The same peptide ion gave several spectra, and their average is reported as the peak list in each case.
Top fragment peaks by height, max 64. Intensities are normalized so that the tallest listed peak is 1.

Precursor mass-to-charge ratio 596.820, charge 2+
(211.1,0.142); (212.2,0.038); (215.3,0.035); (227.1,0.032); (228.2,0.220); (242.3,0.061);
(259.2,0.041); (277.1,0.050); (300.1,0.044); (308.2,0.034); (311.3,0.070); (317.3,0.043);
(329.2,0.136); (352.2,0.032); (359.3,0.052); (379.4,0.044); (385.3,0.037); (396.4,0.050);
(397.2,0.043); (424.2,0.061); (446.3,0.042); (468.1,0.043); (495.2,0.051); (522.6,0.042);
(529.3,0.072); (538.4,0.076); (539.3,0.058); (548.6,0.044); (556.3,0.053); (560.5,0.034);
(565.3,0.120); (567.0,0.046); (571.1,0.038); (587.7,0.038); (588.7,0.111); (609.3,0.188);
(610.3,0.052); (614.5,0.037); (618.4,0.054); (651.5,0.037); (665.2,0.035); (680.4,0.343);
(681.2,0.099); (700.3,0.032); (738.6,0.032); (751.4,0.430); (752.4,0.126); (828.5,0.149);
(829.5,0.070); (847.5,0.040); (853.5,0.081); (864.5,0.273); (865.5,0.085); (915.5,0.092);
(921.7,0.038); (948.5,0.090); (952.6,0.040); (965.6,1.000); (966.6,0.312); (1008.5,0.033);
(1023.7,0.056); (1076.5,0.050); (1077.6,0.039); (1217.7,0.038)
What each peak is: y3 +AAR at 317.3, y4 +E at 446.3, y5 +Y at 609.3, y6 +A at 680.4, y7 +A at 751.4, y8 +L at 864.5, y9 +T at 965.6, b2 +VQ at 228.2, b3 +T at 329.2, y3-NH3 at 300.1, y8-NH3 at 847.5, y9-NH3 at 948.5, y10-NH3 at 1076.5, b2-NH3 at 211.1, b3-H2O at 311.3, b5-H2O at 495.2, p-NH3(2+) at 588.7, y5+i at 610.3, y6+i at 681.2, y7+i at 752.4, y8+i at 865.5, y9+i at 966.6, y10-NH3+i at 1077.6
Peptide matches:
- VQTLAAYEAAR, confident, 99%
Modified residues: none
Calculated monoisotopic mass: 1191.6248 Da
Cleavages seen: 7 of 10

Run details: Source organism: Escherichia coli. Fragmentation by HCD. Expect fragment mass errors of up to 0.5 m/z.